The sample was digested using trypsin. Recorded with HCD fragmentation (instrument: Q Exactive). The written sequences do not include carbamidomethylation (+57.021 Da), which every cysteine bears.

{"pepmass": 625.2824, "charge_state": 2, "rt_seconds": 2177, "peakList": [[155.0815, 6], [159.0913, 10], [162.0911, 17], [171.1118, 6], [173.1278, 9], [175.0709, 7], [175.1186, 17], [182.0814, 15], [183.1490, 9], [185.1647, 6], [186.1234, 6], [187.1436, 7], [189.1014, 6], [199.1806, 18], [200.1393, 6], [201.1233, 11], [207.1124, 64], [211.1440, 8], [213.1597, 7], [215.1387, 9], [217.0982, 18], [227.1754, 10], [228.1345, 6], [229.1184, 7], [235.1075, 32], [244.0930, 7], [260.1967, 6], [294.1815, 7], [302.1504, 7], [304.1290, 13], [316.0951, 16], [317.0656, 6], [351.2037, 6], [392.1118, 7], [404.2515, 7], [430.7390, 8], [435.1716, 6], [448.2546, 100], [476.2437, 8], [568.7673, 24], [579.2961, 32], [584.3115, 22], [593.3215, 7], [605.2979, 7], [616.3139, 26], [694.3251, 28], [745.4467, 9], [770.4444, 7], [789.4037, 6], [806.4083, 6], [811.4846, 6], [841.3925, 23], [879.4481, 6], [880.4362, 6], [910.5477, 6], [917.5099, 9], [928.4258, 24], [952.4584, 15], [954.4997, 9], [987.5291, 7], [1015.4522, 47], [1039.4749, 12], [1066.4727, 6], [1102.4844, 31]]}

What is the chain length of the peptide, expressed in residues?
11 amino acid residues.

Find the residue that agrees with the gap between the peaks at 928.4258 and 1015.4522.
gap=87.0264; residue=serine (S); residue mass=87.0320

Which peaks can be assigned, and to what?
155.0815 = internal-PG, 175.0709 = internal-SS, 207.1124 = a2, 217.0982 = b2-H2O, 235.1075 = b2, 294.1815 = y2, 302.1504 = internal-PGF, 304.1290 = b3-H2O, 351.2037 = y3, 448.2546 = y4, 579.2961 = y5, 694.3251 = y6, 841.3925 = y7, 928.4258 = y8, 1015.4522 = y9, 1102.4844 = y10

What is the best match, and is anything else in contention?
  FSSSFDMPGFK (high)

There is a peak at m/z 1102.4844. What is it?
m/z 1102.4844 is y10: the last 10 residues (SSSFDMPGFK), charge 1+.

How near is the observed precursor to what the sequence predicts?
From the calculated m/z, 625.2815, an error of +1.4 ppm follows.